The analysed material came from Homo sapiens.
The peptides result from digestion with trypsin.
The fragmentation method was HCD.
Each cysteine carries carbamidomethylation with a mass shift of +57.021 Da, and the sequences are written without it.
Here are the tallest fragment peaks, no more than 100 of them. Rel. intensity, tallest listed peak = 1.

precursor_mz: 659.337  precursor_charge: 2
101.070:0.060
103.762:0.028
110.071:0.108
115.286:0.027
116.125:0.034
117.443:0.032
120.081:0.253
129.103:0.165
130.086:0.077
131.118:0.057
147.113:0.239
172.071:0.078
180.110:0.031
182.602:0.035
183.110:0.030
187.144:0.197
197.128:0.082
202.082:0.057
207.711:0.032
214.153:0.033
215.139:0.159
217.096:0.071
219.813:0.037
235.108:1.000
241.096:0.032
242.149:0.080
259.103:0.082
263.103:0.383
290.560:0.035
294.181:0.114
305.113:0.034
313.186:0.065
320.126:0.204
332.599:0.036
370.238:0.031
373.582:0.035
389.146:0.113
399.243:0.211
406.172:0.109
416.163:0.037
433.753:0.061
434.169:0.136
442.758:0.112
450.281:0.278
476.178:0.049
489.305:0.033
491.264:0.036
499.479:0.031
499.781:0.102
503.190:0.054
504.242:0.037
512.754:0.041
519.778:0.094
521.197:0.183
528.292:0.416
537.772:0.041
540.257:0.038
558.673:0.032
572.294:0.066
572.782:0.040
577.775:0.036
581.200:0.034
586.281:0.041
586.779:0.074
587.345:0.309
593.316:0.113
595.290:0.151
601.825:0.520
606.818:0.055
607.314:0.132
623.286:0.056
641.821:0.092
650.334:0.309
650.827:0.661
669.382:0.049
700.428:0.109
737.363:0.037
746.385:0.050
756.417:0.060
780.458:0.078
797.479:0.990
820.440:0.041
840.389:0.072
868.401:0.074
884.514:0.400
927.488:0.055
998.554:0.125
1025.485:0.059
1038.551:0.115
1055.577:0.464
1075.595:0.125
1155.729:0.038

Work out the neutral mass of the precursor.
The calculation (m/z − 1.00728) × 2 returns 1316.659 Da.

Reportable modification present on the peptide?
No, there is none to report.

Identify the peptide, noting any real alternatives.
{"DFGNSPLHRFK": "almost certain"}

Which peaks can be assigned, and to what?
110.071 immonium H
120.081 immonium F
129.103 y1-H2O
130.086 y1-NH3
147.113 y1
172.071 internal GN
202.082 internal NS
235.108 a2
241.096 internal GNS-H2O
259.103 internal GNS
263.103 b2
294.181 y2
320.126 b3
399.243 y6++
406.172 a4
416.163 b4-H2O
433.753 y7-H2O++
434.169 b4
442.758 y7++
450.281 y3
491.264 y8-NH3++
499.781 y8++
503.190 b5-H2O
504.242 b9-NH3++
512.754 b9++
519.778 y9-NH3++
521.197 b5
528.292 y9++
577.775 b10-NH3++
586.281 b10++
587.345 y4
593.316 y10-NH3++
601.825 y10++
650.334 parent-H2O++
650.827 parent-NH3++
700.428 y5
780.458 y6-NH3
797.479 y6
868.401 b8
884.514 y7
998.554 y8
1038.551 y9-NH3
1055.577 y9

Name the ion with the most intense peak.
m/z 235.108 is identified as a2, representing the first 2 residues (DF), charge 1+, minus CO.

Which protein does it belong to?
Polypyrimidine tract-binding protein 2 (PTBP2, Q9UKA9), residues 430 to 440.

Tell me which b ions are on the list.
b2, b3, b4, b5, b8, b9 and b10.